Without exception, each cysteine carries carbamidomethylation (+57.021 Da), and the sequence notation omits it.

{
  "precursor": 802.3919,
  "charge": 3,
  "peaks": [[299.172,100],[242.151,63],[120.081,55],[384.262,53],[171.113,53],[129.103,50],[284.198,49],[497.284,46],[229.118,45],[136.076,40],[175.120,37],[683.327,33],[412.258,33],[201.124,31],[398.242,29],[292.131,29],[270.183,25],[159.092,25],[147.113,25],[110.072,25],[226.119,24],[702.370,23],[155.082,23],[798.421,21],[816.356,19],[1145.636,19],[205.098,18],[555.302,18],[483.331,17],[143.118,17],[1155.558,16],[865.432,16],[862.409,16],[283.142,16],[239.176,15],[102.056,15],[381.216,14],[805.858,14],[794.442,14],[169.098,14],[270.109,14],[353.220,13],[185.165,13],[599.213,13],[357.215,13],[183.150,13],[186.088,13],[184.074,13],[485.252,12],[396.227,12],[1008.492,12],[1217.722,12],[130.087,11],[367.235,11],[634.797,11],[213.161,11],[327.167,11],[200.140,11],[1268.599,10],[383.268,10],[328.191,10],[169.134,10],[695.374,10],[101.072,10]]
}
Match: WKPASLDEIPPGANISEDYFR [high]
Molecular formula: C110H161N27O34
Calculated mass: 2404.1699 Da
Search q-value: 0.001
Protein match: Small ribosomal subunit protein mS47 (ehd3, Q1K7A4)
Neutral mass: 2404.154 Da
Peak annotations: y(1) at 175.120, y(3) at 485.252, y(6) at 816.356, y(11) at 1268.599, y(11)^2 at 634.797, y(12)^2 at 683.327, b(7) at 798.421, y(4)-17^2 at 292.131, immonium E at 102.056, immonium F at 120.081, immonium Y at 136.076, immonium W at 159.092

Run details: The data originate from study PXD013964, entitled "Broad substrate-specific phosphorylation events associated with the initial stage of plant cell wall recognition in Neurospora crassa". The origin of the sample is Neurospora crassa. Recorded for this sample: strain: FGSC 2489; genotype: wild type; medium: Vogel's salts, pre-grown on 2% sucrose; treatment: D-xylose; dose: 2 mM; time: 2 minute. For digestion, trypsin was used. MS/MS acquired on Q Exactive.